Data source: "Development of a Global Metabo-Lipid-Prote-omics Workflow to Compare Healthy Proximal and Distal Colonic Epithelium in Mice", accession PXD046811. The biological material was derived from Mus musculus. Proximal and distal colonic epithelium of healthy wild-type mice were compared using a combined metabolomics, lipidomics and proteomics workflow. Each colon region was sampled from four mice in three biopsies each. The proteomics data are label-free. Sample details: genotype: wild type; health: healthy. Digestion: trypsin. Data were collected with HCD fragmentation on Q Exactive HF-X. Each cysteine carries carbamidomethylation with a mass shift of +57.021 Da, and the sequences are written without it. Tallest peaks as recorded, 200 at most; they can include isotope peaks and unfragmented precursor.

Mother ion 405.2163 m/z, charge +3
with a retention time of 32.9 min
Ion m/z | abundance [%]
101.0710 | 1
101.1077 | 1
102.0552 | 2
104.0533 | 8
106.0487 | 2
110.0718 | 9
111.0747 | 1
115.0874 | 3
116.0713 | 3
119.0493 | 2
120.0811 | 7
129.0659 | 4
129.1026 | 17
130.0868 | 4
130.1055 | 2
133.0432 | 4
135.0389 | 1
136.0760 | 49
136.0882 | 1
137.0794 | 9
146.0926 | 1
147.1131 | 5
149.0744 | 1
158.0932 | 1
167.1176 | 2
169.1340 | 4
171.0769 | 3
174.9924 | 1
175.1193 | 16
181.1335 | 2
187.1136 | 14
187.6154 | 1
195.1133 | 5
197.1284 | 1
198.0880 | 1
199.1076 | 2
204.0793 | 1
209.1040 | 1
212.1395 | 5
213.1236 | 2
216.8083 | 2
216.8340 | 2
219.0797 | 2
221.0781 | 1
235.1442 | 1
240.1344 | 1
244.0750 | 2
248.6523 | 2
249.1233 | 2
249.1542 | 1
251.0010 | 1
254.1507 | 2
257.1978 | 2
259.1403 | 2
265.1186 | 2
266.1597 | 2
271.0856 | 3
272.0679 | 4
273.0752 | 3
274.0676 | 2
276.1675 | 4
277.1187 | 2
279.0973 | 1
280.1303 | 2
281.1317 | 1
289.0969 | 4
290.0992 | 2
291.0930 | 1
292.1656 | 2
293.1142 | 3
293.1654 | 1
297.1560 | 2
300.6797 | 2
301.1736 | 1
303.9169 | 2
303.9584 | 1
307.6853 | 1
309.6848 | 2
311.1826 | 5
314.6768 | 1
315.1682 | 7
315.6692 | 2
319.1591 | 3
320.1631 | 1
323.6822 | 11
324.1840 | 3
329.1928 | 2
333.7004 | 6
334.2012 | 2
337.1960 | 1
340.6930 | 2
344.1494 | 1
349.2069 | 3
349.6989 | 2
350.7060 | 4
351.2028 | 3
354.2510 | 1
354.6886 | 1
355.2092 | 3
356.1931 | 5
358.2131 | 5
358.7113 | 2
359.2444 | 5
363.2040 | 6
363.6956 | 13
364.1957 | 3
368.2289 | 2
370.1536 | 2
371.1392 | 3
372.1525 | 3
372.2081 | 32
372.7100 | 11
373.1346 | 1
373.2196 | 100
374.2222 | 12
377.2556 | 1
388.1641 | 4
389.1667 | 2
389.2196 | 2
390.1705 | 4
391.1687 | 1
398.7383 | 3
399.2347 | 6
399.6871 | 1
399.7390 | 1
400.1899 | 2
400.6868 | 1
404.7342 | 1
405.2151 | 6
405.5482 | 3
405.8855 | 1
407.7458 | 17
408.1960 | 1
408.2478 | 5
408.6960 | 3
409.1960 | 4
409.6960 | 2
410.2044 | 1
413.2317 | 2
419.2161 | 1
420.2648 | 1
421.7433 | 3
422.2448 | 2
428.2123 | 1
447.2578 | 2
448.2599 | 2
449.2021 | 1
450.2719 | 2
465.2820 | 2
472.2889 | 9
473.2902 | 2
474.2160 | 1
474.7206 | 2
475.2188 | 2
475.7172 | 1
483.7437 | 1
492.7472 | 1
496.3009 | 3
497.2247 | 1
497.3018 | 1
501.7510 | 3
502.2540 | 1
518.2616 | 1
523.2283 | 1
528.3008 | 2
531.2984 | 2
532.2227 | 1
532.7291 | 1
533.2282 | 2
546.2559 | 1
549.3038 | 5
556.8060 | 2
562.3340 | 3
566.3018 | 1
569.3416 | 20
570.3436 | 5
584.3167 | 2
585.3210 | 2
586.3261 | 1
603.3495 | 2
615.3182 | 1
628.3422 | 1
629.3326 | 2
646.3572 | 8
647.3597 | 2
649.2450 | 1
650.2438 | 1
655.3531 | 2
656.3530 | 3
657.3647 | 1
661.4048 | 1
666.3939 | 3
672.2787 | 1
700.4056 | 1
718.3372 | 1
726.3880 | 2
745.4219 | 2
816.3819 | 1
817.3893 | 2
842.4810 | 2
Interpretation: none found
Observed mass: 1212.627 Da